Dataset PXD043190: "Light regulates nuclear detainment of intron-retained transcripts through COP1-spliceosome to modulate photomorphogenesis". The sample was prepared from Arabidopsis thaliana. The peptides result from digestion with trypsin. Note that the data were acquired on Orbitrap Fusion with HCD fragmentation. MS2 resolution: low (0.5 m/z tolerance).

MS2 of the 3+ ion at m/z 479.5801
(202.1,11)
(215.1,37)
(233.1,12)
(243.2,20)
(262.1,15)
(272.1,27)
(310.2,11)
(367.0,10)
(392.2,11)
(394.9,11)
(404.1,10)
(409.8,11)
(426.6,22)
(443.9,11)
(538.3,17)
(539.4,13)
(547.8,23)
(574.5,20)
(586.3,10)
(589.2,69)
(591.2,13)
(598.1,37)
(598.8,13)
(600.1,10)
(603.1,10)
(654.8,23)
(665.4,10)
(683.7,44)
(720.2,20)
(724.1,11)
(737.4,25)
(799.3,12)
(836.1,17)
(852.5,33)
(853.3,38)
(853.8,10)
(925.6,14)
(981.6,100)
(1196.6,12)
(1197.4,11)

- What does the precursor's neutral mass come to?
  Result 1435.718 Da; calc: (m/z − 1.00728) × 3.

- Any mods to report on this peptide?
  No.

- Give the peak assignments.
  262.1 → y2
538.3 → y4
737.4 → y6
852.5 → y7
426.6 → y7(2+)
981.6 → y8
547.8 → y9(2+)
598.1 → y10(2+)
654.8 → y11(2+)
683.7 → y12(2+)
392.2 → y3-NH3

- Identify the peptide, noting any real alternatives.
  AGLTLEDAKEFDK
ID confidence: almost certain